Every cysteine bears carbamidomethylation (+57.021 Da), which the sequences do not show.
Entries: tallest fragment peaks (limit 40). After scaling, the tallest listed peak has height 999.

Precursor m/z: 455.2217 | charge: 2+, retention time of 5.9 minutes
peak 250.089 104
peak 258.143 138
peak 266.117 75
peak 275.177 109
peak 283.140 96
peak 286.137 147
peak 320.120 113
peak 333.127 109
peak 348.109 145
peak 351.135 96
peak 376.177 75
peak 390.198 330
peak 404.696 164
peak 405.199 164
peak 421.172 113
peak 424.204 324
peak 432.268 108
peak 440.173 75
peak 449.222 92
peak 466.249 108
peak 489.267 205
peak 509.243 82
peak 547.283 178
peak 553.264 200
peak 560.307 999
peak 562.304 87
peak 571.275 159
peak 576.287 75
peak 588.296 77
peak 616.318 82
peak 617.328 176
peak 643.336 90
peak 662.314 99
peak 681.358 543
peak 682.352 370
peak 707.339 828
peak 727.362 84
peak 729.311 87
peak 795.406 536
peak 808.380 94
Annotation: 275.177 [y2], 390.198 [y3], 489.267 [y4], 560.307 [y5], 707.339 [y6], 808.380 [y7], 404.696 [y7²⁺], 421.172 [b4], 258.143 [y2-NH3], 643.336 [y6-CH4SO], 571.275 [b6-CH4SO], 405.199 [y7²⁺ iso1]
Candidates:
1. TTM(ox)AVDQK (high, 99%)
Mods: oxidation on M3; Calculated mass: 908.4273 Da; Error: +1.7 ppm; Bonds covered: 6 of 7; Protein: TonB-dependent transporter Oar-like beta-barrel domain-containing protein (Fjoh_3841, A5FD66); Residues: 741-748; Protein's organism: Flavobacterium johnsoniae; Observed mass: 908.429 Da; Residues whose order the peaks leave open: Q7-K8

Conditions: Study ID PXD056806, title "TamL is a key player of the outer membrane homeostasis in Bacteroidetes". This sample is of Flavobacterium johnsoniae origin. Sample conditions: medium: CYE medium. enzyme=trypsin. Instrument | timsTOF Pro.